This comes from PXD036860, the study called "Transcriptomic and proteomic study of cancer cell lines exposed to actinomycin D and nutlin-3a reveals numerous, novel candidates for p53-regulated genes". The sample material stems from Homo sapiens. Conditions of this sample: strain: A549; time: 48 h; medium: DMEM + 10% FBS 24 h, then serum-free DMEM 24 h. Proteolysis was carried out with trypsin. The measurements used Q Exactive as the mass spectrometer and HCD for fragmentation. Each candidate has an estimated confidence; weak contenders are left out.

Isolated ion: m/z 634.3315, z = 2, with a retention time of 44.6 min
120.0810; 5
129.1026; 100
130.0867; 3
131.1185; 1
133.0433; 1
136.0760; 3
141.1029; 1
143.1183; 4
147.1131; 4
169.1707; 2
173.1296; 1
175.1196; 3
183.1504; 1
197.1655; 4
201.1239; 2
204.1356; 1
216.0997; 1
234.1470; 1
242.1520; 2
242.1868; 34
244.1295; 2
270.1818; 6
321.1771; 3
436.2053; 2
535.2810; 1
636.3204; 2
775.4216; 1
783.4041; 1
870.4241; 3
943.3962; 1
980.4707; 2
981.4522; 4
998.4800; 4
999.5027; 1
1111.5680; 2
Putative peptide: (cam)-VLQSFTVDSSK
Match confidence: strong
Other contenders: -
PTMs: carbamidomethylation on the N-terminus | Formula: C55H90N14O20 | Monoisotopic mass: 1266.6456 Da | Error: +2.3 ppm | Bonds covered: 8 of 10 | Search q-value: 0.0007 | Protein match: Filamin-B (FLNB, O75369) | Protein positions: 1439-1449 | Organism: Homo sapiens | Precursor neutral mass: 1266.648 Da | Residues the ladder does not order: S4-F5, T6-V7
Fragment ions: 147.11 y1, 234.15 y2, 321.18 y3, 436.21 y4, 636.32 y6, 870.42 y8, 998.48 y9, 1111.57 y10, 270.18 b2, 130.09 y1-17, 980.47 y9-18, 981.45 y9-17, 129.10 a1, 242.19 a2, 173.13 int TV-28, 201.12 int TV, 216.10 int QS, 242.15 int LQ, 120.08 immonium F